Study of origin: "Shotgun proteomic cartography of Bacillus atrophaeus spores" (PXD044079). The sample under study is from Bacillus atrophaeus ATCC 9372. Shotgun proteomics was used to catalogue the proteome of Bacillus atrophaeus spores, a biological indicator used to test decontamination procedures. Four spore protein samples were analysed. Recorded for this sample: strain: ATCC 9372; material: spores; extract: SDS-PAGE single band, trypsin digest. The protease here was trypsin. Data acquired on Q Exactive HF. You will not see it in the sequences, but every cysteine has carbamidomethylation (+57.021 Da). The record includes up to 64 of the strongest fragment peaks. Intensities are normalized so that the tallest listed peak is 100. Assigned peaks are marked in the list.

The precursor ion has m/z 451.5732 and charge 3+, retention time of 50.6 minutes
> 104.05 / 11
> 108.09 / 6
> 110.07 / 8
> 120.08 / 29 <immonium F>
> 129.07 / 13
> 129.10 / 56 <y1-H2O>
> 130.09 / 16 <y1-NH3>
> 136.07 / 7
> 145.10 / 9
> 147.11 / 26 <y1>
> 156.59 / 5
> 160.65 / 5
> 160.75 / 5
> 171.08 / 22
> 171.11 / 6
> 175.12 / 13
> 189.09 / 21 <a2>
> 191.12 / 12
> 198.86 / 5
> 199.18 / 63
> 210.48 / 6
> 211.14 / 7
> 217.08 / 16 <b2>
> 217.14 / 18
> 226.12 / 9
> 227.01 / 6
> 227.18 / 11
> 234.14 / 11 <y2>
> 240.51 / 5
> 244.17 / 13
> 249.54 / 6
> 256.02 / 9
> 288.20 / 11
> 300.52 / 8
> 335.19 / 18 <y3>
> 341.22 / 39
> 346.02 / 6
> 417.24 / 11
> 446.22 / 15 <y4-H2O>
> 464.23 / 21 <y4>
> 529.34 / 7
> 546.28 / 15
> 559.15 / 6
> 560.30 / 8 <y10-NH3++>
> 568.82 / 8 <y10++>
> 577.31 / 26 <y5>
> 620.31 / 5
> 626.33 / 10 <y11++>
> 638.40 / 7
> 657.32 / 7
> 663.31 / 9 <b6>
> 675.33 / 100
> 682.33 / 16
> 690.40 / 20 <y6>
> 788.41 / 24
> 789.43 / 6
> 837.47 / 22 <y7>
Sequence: TDGNKFLIETSK
Confidence in the match: very high, 99%
Calculated monoisotopic mass: 1351.6983 Da
Error: -0.4 ppm
Share of listed intensity explained: 38%
Bond coverage: 9 of 11
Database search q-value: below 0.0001
Protein match: FAD-dependent disulfide oxidoreductase (BATR1942_09355, A0ABN3ZC93)
Residues the ladder does not order: G3-K5